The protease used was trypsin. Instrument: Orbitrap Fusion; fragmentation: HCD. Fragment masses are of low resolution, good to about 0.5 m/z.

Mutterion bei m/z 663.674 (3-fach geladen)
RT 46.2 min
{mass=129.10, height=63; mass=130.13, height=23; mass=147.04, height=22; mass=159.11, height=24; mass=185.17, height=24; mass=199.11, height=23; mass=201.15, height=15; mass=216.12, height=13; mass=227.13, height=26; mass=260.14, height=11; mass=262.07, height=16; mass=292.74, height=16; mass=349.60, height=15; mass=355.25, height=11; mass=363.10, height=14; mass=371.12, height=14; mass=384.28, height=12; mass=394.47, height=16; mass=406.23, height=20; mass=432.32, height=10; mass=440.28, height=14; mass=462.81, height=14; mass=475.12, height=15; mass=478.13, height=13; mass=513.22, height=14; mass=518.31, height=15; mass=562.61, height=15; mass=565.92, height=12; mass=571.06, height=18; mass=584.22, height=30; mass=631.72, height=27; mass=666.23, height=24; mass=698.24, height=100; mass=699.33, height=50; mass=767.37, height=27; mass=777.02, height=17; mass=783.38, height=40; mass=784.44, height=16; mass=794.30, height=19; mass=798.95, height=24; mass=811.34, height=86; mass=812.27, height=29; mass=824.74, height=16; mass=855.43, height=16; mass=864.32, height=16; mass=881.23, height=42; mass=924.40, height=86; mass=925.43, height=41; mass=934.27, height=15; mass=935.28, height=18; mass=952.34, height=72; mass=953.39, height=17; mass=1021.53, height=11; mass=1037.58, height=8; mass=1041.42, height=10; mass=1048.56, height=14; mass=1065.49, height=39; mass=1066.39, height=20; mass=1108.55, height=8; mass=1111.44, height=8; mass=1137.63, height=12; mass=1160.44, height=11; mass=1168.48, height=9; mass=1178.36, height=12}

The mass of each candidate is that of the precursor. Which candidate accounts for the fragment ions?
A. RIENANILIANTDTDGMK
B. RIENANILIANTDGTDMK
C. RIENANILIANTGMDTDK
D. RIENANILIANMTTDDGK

Choose C, RIENANILIANTGMDTDK. Match counts for b and y ions: 19 for A, 20 for B, 23 for C and 18 for D.

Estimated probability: 0.99
Interpreted peaks: 129.10 [a1 or y1-H2O], 147.04 [y1], 262.07 [y2], 292.74 [b5²⁺], 349.60 [b6²⁺], 363.10 [y3], 371.12 [a3], 384.28 [y7²⁺], 406.23 [b7²⁺], 462.81 [b8²⁺], 478.13 [y4], 513.22 [b4], 584.22 [b5], 666.23 [y6], 698.24 [b6], 699.33 [b6+i], 767.37 [y7], 783.38 [a7], 794.30 [b7-NH3], 811.34 [b7], 812.27 [b7+i], 855.43 [b16-H2O²⁺], 864.32 [b16²⁺ or y8-NH3], 881.23 [y8], 924.40 [b8], 925.43 [b8+i], 934.27 [y9-H2O], 935.28 [y9-NH3], 952.34 [y9], 953.39 [y9+i], 1037.58 [b9], 1065.49 [y10], 1066.39 [y10+i], 1108.55 [b10], 1160.44 [y11-H2O], 1178.36 [y11]